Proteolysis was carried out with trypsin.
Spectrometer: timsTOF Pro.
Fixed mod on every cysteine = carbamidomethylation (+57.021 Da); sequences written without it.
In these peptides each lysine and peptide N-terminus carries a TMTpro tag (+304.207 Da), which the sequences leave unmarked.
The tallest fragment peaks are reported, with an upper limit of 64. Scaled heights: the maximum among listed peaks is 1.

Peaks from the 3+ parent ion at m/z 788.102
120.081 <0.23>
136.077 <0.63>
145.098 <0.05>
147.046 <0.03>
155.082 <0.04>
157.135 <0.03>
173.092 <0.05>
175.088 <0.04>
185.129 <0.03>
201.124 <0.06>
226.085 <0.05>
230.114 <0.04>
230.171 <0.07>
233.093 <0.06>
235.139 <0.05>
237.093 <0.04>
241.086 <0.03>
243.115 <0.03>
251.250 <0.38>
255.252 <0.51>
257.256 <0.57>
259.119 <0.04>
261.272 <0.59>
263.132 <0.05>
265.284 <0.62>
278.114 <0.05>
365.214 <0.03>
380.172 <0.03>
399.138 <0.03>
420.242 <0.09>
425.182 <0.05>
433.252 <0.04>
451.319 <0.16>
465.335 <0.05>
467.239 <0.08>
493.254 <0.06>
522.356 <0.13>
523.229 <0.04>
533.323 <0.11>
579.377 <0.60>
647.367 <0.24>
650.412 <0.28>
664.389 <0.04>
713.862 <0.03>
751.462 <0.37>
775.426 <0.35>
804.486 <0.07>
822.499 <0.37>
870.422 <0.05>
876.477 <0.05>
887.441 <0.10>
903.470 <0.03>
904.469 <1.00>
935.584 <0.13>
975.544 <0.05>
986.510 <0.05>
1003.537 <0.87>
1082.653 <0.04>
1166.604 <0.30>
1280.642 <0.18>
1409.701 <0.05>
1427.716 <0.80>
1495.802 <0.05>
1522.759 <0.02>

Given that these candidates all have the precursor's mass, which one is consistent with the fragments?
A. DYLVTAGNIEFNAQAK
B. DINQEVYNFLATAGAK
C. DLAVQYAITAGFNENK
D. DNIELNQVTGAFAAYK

B. Matched b and y ions by option: 4 for A, 17 for B, 3 for C and 4 for D.

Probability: 99%
Ion assignments:
ion	m/z
imm. F	120.08
imm. Y	136.08
internal AT-CO	145.10
internal AT-H2O	155.08
internal LA-CO	157.14
internal AT	173.09
internal LA	185.13
internal TAG	230.11
internal YN	278.11
b1	420.24
internal YNF	425.18
y1	451.32
y2	522.36
b2	533.32
y3	579.38
b3	647.37
y4	650.41
y5	751.46
b4	775.43
y6-H2O	804.49
y6	822.50
a5	876.48
b5-NH3	887.44
b5	904.47
y7	935.58
a6	975.54
b6-NH3	986.51
b6	1003.54
y8	1082.65
b7	1166.60
b8	1280.64
b9-H2O	1409.70
b9	1427.72